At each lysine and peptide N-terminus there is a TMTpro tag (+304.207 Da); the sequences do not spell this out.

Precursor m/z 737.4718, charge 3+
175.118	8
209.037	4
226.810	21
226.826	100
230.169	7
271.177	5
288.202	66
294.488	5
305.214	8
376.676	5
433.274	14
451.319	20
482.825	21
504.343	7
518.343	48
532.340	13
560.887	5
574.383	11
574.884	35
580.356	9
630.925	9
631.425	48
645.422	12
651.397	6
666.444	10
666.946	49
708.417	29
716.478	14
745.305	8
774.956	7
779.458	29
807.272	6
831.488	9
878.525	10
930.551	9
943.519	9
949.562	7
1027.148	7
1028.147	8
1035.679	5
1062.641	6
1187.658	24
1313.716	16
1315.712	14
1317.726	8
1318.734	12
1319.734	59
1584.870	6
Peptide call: KQVAILAVAGAEK
Confidence: very strong
Theoretical neutral mass: 2209.3980 Da
Explained intensity: 41%
Bonds covered: 10 of 12
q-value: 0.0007
Stretches of unproven order: K1-V3
What each peak is:
mz,ion
451.319,y(1) +K
580.356,y(2) +E
651.397,y(3) +A
708.417,y(4) +G
779.458,y(5) +A
878.525,y(6) +V
949.562,y(7) +A
1062.641,y(8) +L
482.825,b(3)^2+ +KQV
1035.679,b(4) +A
518.343,b(4)^2+
574.884,b(5)^2+ +I
631.425,b(6)^2+ +L
666.946,b(7)^2+ +A
716.478,b(8)^2+ +V
305.214,whole tag

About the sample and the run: Enzymatic digestion was performed using trypsin. Which instrument? Orbitrap Fusion Lumos.